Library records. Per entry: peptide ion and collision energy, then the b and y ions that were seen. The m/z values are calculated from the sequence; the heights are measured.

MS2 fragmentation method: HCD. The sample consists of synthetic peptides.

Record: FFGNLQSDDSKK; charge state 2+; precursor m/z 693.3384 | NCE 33
147.113; 11 y1
275.208; 6 y2
295.144; 39 b2
352.166; 14 b3
362.240; 23 y3
460.738; 4 y8(2+)
466.208; 11 b4
477.267; 16 y4
517.759; 6 y9(2+)
546.270; 20 y10(2+)
579.293; 10 b5
592.294; 11 y5
619.804; 28 y11(2+)
679.326; 55 y6
707.351; 1 b6
807.384; 41 y7
920.468; 33 y8
1024.437; 1 b9
1034.511; 15 y9
1091.533; 100 y10
1238.601; 9 y11

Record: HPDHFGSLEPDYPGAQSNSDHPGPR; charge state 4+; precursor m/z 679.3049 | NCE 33
175.119; 5 y1
213.627; 2 y4(2+)
235.119; 6 b2
244.106; 1 b4(2+)
272.172; 4 y2
282.156; 2 y5(2+)
317.640; 3 b5(2+)
329.193; 5 y3
346.151; 13 b6(2+)
350.146; 5 b3
383.186; 1 y7(2+)
389.183; 2 y11(3+)
389.667; 35 b7(2+)
426.246; 50 y4
440.207; 2 y8(2+)
440.541; 25 y13(3+)
446.209; 13 b8(2+)
483.723; 4 y9(2+)
487.205; 9 b4
494.896; 5 y14(3+)
498.221; 1 b13(3+)
510.730; 36 b9(2+)
547.752; 3 y10(2+)
559.257; 2 b10(2+)
563.305; 33 y5
565.589; 10 y16(3+)
583.271; 7 y11(2+)
611.782; 18 y12(2+)
616.770; 12 b11(2+)
634.273; 4 b5
660.308; 100 y13(2+)
675.308; 1 y19(3+)
678.332; 4 y6
691.295; 3 b6
698.302; 2 b12(2+)
741.840; 23 y14(2+)
743.338; 2 y21(3+)
765.364; 6 y7
778.327; 9 b7
799.353; 6 y15(2+)
847.880; 22 y16(2+)
859.718; 1 y24(3+)
879.407; 6 y8
891.411; 8 b8
912.401; 1 y17(2+)
966.439; 14 y9
1020.453; 15 b9
1094.497; 5 y10
1165.534; 2 y11
1222.556; 6 y12
1232.533; 3 b11
1319.609; 10 y13
1395.596; 2 b12

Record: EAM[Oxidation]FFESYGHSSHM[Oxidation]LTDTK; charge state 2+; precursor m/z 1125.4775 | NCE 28
248.160; 40 y2
348.122; 15 b3
464.235; 16 y4
642.259; 16 b5
724.355; 13 y6
951.920; 20 y16(2+)
1001.901; 100 b17(2+)
1035.478; 35 y9
1229.558; 18 y11
1392.621; 16 y12
1479.653; 15 y13

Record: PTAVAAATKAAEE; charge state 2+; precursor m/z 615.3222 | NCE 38
148.060; 9 y1
199.108; 55 b2
270.145; 100 b3
277.103; 4 y2
348.140; 2 y3
369.213; 31 b4
419.177; 3 y4
440.250; 13 b5
441.756; 2 b10(2+)
477.274; 1 b11(2+)
511.287; 7 b6
547.272; 22 y5
582.325; 4 b7
648.320; 14 y6
683.372; 1 b8
719.357; 11 y7
790.394; 11 y8
811.467; 1 b9
861.431; 15 y9
882.504; 1 b10
953.541; 1 b11
960.500; 4 y10
1031.537; 5 y11
1132.584; 3 y12

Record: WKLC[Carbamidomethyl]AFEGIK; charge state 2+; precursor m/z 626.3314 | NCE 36
147.113; 31 y1
260.197; 6 y2
315.182; 15 b2
317.218; 39 y3
428.266; 19 b3
446.261; 22 y4
533.292; 22 y9(2+)
593.329; 20 y5
659.333; 1 b5
664.366; 24 y6
806.402; 8 b6
824.397; 56 y7
937.481; 100 y8
992.466; 3 b8
1065.576; 13 y9

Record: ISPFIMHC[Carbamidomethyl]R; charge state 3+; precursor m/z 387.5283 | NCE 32
175.119; 67 y1
201.123; 51 b2
236.608; 18 y3(2+)
302.128; 14 y4(2+)
335.150; 22 y2
358.670; 12 y5(2+)
432.204; 26 y6(2+)
472.209; 53 y3
480.731; 10 y7(2+)
603.249; 100 y4
716.333; 68 y5
863.401; 50 y6

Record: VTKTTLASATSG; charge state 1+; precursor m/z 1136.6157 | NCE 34
201.123; 31 b2
264.119; 25 y3
329.218; 68 b3
430.266; 87 b4
531.314; 56 b5
644.398; 100 b6
715.435; 73 b7
802.467; 30 b8
873.504; 50 b9

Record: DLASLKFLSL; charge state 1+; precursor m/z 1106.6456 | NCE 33
132.102; 1 y1
219.134; 4 y2
229.118; 45 b2
300.155; 54 b3
332.218; 1 y3
387.187; 80 b4
479.286; 3 y4
500.271; 28 b5
607.381; 38 y5
628.366; 14 b6
720.465; 6 y6
775.435; 100 b7
807.497; 5 y7
878.535; 2 y8
888.519; 39 b8
975.551; 8 b9
991.619; 1 y9

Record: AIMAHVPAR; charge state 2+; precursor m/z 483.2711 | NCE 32
175.119; 26 y1
185.128; 53 b2
290.172; 54 y5(2+)
316.169; 23 b3
325.690; 34 y6(2+)
343.209; 77 y3
391.211; 58 y7(2+)
442.277; 54 y4
447.753; 7 y8(2+)
524.265; 17 b5
579.336; 74 y5
623.333; 8 b6
650.373; 73 y6
781.414; 100 y7

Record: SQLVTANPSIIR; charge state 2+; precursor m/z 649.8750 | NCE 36
175.119; 10 y1
216.098; 100 b2
288.203; 4 y2
329.182; 35 b3
350.211; 1 y6(2+)
401.287; 1 y3
428.250; 2 b4
488.319; 2 y4
585.372; 25 y5
699.415; 17 y6
770.452; 24 y7
871.500; 88 y8
970.568; 50 y9
1083.652; 36 y10

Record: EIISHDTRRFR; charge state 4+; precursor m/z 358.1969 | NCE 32
175.119; 100 y1
245.817; 22 y5(3+)
322.187; 4 y2
329.846; 33 y7(3+)
358.857; 79 y8(3+)
368.222; 46 y5(2+)
396.551; 27 y9(3+)
425.736; 15 y6(2+)
494.265; 13 y7(2+)
537.781; 52 y8(2+)

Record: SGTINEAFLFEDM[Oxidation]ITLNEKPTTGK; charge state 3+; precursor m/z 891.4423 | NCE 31
145.061; 4 b2
147.113; 11 y1
204.134; 14 y2
246.108; 53 b3
305.182; 15 y3
359.193; 10 b4
406.230; 6 y4
473.235; 5 b5
503.282; 100 y5
601.343; 8 y11(2+)
602.278; 14 b6
631.377; 20 y6
673.315; 6 b7
674.861; 7 y12(2+)
796.895; 10 y14(2+)
820.384; 7 b8
870.430; 50 y15(2+)
874.463; 31 y8
926.972; 23 y16(2+)
987.547; 27 y9
1000.506; 29 y17(2+)
1036.024; 18 y18(2+)
1088.595; 44 y10
1100.546; 10 y19(2+)
1157.567; 21 y20(2+)
1201.679; 13 y11
1348.714; 10 y12
1592.784; 9 y14
1739.852; 7 y15

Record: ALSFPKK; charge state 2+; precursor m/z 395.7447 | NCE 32
147.113; 10 y1
185.128; 26 b2
260.168; 1 y4(2+)
272.160; 4 b3
275.208; 10 y2
303.684; 2 y5(2+)
360.226; 5 y6(2+)
372.261; 100 y3
519.329; 14 y4
606.361; 59 y5
719.445; 6 y6